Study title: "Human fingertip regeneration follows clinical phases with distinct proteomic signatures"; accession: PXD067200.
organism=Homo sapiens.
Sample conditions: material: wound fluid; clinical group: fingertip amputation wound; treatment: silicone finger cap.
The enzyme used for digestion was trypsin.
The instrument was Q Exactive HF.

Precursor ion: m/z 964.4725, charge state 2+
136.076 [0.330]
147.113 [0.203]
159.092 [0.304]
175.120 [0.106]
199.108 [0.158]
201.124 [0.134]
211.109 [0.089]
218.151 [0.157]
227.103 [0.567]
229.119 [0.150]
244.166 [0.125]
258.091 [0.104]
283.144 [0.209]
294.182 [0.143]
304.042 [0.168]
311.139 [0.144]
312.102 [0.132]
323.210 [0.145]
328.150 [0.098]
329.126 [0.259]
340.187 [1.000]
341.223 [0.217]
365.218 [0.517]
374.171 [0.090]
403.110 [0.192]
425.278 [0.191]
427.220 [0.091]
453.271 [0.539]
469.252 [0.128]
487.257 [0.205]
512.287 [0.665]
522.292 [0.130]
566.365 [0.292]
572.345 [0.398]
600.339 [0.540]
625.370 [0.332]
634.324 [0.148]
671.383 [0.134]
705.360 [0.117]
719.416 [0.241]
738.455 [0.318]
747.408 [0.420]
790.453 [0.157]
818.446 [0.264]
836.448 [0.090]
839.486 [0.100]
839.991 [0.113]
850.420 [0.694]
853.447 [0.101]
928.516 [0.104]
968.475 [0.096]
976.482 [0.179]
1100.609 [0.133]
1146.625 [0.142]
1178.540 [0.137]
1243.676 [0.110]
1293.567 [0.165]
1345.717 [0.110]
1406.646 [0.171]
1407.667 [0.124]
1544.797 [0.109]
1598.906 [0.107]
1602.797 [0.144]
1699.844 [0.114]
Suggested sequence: [Delta:H(2)C(2)]-TTPPVLDSDGSFFLYSR (confidence 40%)
Observed mass: 1926.930 Da
Identified fragments: 136.076 is imm. Y | 175.120 is y(1) | 201.124 is a(2) | 211.109 is b(2)-H2O | 229.119 is b(2) | 522.292 is b(5) | 850.420 is y(15)++ | 976.482 is y(8) | 1178.540 is y(10) | 1293.567 is y(11) | 1406.646 is y(12) | 1602.797 is y(14) | 1699.844 is y(15)